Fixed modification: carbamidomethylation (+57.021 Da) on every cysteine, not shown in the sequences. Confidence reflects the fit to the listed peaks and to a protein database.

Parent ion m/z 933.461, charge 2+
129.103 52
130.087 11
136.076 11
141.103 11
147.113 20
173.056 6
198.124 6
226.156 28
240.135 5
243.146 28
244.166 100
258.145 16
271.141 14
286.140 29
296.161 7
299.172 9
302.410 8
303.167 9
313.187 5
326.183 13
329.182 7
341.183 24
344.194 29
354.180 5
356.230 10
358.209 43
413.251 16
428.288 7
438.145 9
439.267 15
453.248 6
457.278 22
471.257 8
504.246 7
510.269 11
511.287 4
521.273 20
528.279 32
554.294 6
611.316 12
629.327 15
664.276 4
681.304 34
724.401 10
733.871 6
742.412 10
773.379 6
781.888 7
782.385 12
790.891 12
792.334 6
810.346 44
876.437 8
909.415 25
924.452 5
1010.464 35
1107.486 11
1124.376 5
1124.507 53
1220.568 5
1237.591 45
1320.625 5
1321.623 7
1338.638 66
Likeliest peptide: DGLK[+114.0429]TLNTVECYNPK [confident]
Modified residues: a diglycine remnant of ubiquitin on K4
Calculated monoisotopic mass: 1864.8989 Da
Bonds covered: 13 of 14
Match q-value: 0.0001
Precursor neutral mass: 1864.907 Da
Identified fragments:
ion	m/z
y1-H2O	129.10
y1-NH3	130.09
Imm-Y	136.08
y1	147.11
b2	173.06
y2-H2O	226.16
y2	244.17
a3	258.15
b3	286.14
internal K[+114.0429]T-H2O	326.18
internal TLN	329.18
y3-NH3	341.18
internal K[+114.0429]T	344.19
internal LK[+114.0429]	356.23
y3	358.21
internal GLK[+114.0429]	413.25
internal CYN	438.15
internal LK[+114.0429]T-H2O	439.27
internal LK[+114.0429]T	457.28
y4-NH3	504.25
b4-H2O	510.27
y4	521.27
b4	528.28
b5-H2O	611.32
b5	629.33
y5-NH3	664.28
y5	681.30
b6-H2O	724.40
b6	742.41
y12-H2O++	781.89
y12-NH3++	782.39
y12++	790.89
y6-H2O	792.33
y6	810.35
y7	909.42
precursor-H2O++	924.45
y8	1010.46
y9-NH3	1107.49
y9	1124.51
y10-NH3	1220.57
y10	1237.59
y11-H2O	1320.63
y11-NH3	1321.62
y11	1338.64

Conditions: The sample analysed here came from Homo sapiens. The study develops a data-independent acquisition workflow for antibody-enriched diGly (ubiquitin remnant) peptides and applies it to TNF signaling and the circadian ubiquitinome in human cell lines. The enzyme used for digestion was trypsin. Acquired on Q Exactive with HCD.